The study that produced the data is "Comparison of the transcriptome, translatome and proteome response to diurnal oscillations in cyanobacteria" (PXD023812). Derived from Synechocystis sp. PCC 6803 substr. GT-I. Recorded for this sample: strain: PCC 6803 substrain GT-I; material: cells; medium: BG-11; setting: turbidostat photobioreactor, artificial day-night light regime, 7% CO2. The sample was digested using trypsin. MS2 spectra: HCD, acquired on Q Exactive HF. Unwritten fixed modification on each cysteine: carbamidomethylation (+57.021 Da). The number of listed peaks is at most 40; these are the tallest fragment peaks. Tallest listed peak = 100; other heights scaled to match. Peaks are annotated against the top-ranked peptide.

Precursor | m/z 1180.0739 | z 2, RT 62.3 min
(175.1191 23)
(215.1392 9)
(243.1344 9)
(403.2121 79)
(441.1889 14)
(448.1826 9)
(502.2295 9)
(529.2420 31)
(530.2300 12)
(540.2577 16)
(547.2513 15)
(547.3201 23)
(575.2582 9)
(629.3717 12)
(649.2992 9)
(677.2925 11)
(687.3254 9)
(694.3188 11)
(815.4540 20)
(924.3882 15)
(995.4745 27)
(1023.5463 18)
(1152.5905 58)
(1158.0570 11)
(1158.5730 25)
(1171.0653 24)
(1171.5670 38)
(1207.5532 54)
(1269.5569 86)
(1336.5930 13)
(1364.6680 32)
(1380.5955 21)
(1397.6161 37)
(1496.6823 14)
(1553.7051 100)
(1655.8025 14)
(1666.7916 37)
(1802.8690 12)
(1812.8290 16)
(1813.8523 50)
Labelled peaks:
y(1): 175.1191
b(4)-NH3: 441.1889
b(5)-NH3: 540.2577
y(5): 547.3201
b(6)-NH3: 687.3254
b(8): 995.4745
y(9): 1023.5463
y(10): 1152.5905
parent-H2O^2+: 1171.0653
parent-NH3^2+: 1171.5670
b(10): 1207.5532
b(11): 1336.5930
y(12): 1364.6680
y(14): 1655.8025
y(15): 1802.8690
b(15): 1812.8290
Proposed sequence: RN[Ammonia-loss]GFVFYQPDEYALETALSR (confidence 35%)
Precursor neutral mass: 2358.133 Da